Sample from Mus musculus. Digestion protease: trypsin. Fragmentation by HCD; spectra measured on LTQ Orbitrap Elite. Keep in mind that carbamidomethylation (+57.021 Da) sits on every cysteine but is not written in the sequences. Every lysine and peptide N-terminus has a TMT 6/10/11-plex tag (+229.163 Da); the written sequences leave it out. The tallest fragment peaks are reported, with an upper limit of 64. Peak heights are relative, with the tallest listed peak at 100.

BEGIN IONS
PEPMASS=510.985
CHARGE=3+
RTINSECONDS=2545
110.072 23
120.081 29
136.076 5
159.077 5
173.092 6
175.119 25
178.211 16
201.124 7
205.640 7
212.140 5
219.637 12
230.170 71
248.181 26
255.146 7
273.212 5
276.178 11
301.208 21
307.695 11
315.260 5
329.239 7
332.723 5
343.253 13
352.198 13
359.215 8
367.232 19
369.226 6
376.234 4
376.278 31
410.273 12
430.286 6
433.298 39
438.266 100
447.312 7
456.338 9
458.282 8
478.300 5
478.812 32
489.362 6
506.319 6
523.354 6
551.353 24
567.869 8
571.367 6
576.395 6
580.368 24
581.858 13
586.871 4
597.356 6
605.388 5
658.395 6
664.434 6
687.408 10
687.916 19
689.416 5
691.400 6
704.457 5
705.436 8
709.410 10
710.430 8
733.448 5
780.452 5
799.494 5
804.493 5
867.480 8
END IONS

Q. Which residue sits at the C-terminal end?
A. R, arginine.

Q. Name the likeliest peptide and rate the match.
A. EVLSFKPPR [0.99]

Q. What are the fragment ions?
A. y1 = 175.119, y3 = 369.226, y8^2 = 586.871, b1 = 359.215, b2 = 458.282, b3 = 571.367, b4 = 658.395, y2-17 = 255.146, y3-17 = 352.198, a2 = 430.286, F immonium = 120.081, tag ion = 230.170
Likely also present: AHILSAEFGK (3+), giving y1 = 376.278, y2 = 433.298, b2 = 438.266, b3 = 551.353, y3 = 580.368, b4 = 664.434, y4 = 709.410, y5 = 780.452, y6 = 867.480